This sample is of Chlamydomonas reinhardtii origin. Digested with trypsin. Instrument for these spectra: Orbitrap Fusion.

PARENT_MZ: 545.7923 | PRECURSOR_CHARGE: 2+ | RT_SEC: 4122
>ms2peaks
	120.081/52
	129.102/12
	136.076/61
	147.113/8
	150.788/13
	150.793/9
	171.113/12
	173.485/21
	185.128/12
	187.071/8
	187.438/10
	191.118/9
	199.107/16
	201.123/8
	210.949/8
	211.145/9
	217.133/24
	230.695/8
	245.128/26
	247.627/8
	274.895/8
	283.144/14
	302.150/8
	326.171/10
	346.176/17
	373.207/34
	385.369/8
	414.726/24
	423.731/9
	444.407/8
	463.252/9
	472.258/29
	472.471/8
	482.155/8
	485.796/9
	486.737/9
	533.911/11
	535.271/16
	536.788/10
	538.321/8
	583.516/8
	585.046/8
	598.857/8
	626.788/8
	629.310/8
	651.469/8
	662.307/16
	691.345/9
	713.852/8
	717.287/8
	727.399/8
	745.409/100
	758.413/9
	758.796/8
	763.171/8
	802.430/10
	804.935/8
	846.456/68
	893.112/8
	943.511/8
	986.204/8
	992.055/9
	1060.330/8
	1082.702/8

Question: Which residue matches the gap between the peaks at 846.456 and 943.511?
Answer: The spacing comes out at 97.055. That corresponds to proline (P), residue mass 97.053.

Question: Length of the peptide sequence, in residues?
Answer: 10 residues long.

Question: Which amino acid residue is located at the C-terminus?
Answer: Lysine, i.e. K.

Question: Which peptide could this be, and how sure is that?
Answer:
1. FPTPLDATTK	0.99

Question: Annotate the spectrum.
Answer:
120.08,F immonium
129.10,y1-H2O
147.11,y1
171.11,internal-PT-CO
187.07,internal-DA
199.11,internal-PT
211.15,internal-PL
217.13,a2
245.13,b2
326.17,internal-PLD
346.18,b3
373.21,y7(2+)
414.73,y8-H2O(2+)
423.73,y8(2+)
463.25,y9-H2O(2+)
472.26,y9(2+)
535.27,y5
536.79,p-H2O(2+)
727.40,y7-H2O
745.41,y7
846.46,y8
943.51,y9

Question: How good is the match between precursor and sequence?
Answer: We calculate m/z 545.7926, so the error is -0.5 ppm.

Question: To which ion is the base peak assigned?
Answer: m/z 745.409 is assigned as y7, that is, the last 7 residues (PLDATTK), charge 1+.

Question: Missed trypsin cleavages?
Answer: The peptide contains none.

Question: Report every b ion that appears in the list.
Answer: b2 and b3.